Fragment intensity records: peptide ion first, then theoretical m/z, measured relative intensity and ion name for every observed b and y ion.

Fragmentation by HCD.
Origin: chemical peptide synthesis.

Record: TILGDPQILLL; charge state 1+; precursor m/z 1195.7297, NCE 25
838.467 = 999 <b8>;
951.551 = 889 <b9>;
696.465 = 759 <y6>;
1064.635 = 689 <b10>;
725.383 = 350 <b7>;
500.271 = 120 <b5>;
981.598 = 90 <y9>;
868.514 = 50 <y8>;
215.139 = 40 <b2>

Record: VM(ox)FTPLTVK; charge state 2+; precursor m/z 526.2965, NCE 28
805.482 = 999 <y7>;
557.366 = 340 <y5>;
247.111 = 290 <b2>;
658.413 = 220 <y6>;
476.762 = 190 <y8^2>;
952.517 = 120 <y8>;
347.229 = 70 <y3>;
147.113 = 60 <y1>;
394.180 = 50 <b3>;
246.181 = 40 <y2>;
495.227 = 40 <b4>

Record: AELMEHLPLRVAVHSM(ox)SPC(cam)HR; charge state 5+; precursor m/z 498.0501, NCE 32
681.344 = 999 <y17^3>;
201.087 = 979 <b2>;
554.949 = 939 <y14^3>;
638.330 = 679 <y16^3>;
725.024 = 679 <y18^3>;
569.261 = 669 <y4>;
831.919 = 649 <y14^2>;
592.643 = 490 <y15^3>;
175.119 = 430 <y1>;
656.293 = 430 <y5>;
725.688 = 400 <b19^3>;
445.684 = 270 <y7^2>;
888.461 = 200 <y15^2>;
285.134 = 190 <y4^2>;
890.361 = 170 <y7>;
312.178 = 140 <y2>;
514.213 = 140 <y8^2>;
314.171 = 100 <b3>;
472.209 = 90 <y3>;
328.650 = 80 <y5^2>;
356.160 = 60 <b6^2>;
610.983 = 60 <b16^3>;
645.355 = 60 <b11^2>;
711.313 = 60 <b6>;
803.329 = 60 <y6>;
824.397 = 60 <b7>;
402.168 = 40 <y6^2>;
783.393 = 40 <y13^2>

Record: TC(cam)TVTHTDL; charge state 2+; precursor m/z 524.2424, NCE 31
786.399 = 999 <y7>;
262.086 = 779 <b2>;
586.283 = 460 <y5>;
685.352 = 350 <y6>;
473.719 = 270 <y8^2>;
485.235 = 260 <y4>;
132.102 = 110 <y1>;
458.695 = 110 <b8^2>;
247.129 = 100 <y2>;
363.133 = 100 <b3>;
946.430 = 100 <y8>;
916.383 = 80 <b8>;
348.177 = 50 <y3>